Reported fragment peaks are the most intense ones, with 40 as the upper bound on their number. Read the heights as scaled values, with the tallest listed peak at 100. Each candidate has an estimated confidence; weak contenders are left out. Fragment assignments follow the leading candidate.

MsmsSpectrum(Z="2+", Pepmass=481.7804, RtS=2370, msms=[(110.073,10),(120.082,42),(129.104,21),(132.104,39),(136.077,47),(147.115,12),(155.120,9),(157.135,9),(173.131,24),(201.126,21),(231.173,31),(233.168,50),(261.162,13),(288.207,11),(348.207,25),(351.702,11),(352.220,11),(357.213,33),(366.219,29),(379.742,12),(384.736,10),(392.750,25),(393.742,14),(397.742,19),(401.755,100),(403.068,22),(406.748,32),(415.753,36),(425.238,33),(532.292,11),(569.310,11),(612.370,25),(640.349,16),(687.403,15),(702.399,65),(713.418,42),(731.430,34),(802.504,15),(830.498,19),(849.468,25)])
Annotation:
y_6	702.399
a_2	233.168
immonium F	120.082
y_7++	425.238
y_7	849.468
y_1-H2O	129.104
b_2	261.162
y_1	147.115
y_4	532.292
y_6++	351.702
Peptide candidates:
1. IFGLDNRK, fairly high
Monoisotopic mass: 961.5345 Da | Precursor mass error: +12.2 ppm | Intensity explained: 28% | Bonds covered: 4 of 7 | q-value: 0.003 | Order not shown by the fragments: G3-L4, D5-R7

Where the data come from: Proteins were proteolysed with trypsin. Instrument: Q Exactive HF-X; fragmentation: HCD.